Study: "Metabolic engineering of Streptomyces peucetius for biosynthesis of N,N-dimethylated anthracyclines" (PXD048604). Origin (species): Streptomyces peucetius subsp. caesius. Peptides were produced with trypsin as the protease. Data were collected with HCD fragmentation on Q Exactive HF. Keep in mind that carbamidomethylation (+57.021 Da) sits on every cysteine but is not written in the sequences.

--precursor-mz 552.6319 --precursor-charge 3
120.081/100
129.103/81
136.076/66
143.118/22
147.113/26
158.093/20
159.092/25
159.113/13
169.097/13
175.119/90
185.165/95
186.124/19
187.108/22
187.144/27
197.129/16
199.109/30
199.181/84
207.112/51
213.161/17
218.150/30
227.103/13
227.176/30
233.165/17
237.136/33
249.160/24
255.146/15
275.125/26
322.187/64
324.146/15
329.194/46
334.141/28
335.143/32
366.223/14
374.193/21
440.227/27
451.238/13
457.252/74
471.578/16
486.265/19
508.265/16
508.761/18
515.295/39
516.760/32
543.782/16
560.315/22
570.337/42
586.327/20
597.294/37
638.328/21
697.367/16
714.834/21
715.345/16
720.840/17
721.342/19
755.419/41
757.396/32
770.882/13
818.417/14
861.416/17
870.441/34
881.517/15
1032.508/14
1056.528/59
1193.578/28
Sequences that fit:
  LLVHHWDNALQGPR (99%)
PTMs: none
Calculated monoisotopic mass: 1654.8692 Da
Mass error: +2.8 ppm
Bond coverage: 10 of 13
Ion assignments:
m/z 158.093: y1-NH3+
m/z 159.092: imm W
m/z 175.119: y1+
m/z 199.181: a2+
m/z 227.176: b2+
m/z 255.146: y2-NH3+
m/z 329.194: y3+
m/z 374.193: VHH internal
m/z 440.227: y4-NH3+
m/z 451.238: b7++
m/z 457.252: y4+
m/z 508.265: b8++
m/z 543.782: b9++
m/z 570.337: y5+
m/z 597.294: y10++
m/z 755.419: y7+
m/z 870.441: y8+
m/z 1056.528: y9+
m/z 1193.578: y10+